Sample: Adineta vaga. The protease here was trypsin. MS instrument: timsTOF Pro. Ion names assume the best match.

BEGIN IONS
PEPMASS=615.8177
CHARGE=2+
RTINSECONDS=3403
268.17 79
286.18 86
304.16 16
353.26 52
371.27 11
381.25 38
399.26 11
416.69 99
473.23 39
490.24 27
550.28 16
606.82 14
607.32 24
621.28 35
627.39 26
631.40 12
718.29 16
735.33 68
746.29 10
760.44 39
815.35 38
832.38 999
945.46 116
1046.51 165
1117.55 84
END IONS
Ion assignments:
- y2 +ER, 304.16
- y3 +W, 490.24
- y4 +M, 621.28
- y5 +N, 735.33
- y6 +P, 832.38
- y6^2, 416.69
- y7 +L, 945.46
- y8 +T, 1046.51
- y9 +A, 1117.55
- b3 +IAT, 286.18
- b4 +L, 399.26
- y5-NH3, 718.29
- y6-NH3, 815.35
- y9-H2O^2, 550.28
- b3-H2O, 268.17
- b4-H2O, 381.25
- a4, 371.27
- prec-H2O^2, 606.82
Match: IATLPNMWER
How sure: 0.99
Also possible: none found
Modified residues: none | Monoisotopic mass: 1229.6227 Da | Protein match: Aminotransferase class I/classII large domain-containing protein (EDS130_LOCUS25965, A0A814XB17) | Precursor neutral mass: 1229.621 Da